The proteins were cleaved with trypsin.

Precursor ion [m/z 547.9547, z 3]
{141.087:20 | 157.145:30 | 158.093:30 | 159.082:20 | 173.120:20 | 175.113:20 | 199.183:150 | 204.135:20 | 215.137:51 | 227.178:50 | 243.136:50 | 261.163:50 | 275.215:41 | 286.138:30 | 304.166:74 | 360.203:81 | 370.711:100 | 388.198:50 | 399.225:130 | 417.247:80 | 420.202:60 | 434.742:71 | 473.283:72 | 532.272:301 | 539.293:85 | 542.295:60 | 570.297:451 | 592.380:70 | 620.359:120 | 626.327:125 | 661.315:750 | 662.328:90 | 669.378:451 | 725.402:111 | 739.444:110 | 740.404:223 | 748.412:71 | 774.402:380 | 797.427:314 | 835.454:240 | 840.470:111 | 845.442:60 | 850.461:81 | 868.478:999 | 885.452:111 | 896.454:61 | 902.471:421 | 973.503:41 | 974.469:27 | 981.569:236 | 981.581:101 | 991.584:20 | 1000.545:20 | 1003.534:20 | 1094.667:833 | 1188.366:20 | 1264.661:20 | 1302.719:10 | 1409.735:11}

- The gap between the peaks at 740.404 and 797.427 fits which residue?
  Gap of 57.023 observed, consistent with residue mass 57.021 for glycine (G).

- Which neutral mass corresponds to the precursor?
  Computed: 1640.842 Da. Method: (m/z − 1.00728) × 3.

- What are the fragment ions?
  y(1) +R 175.113
y(2) +E 304.166
y(3) +L 417.247
y(4) +D 532.272
y(5) +E 661.315
y(6) +L 774.402
y(7) +A 845.442
y(8) +G 902.471
y(9) +A 973.503
b(5) 570.297
b(6) +V 669.378
b(7) +A 740.404
b(7)++ 370.711
b(8) +G 797.427
b(8)++ 399.225
b(9) +A 868.478
b(9)++ 434.742
b(10) +L 981.569
y(1)-NH3 158.093
y(8)-NH3 885.452
b(9)-H2O 850.461
b(14)-H2O++ 725.402
a(9) 840.470
prec-NH3+++ 542.295
int(LE-CO) 215.137
int(LE) 243.136
int(DVA) 286.138
y(5) isotope 662.328

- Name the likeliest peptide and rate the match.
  {"RLQGDVAGALEDLER": 0.99}

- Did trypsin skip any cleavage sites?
  Missed after R1; count 1.

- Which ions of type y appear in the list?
  y1, y2, y3, y4, y5, y6, y7, y8 and y9.

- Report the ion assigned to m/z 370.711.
  The identity of the m/z 370.711 peak is b(7)++: the first 7 residues (RLQGDVA), charge 2+.

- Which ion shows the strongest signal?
  You are looking at b(9) at m/z 868.478, which corresponds to the first 9 residues (RLQGDVAGA), charge 1+.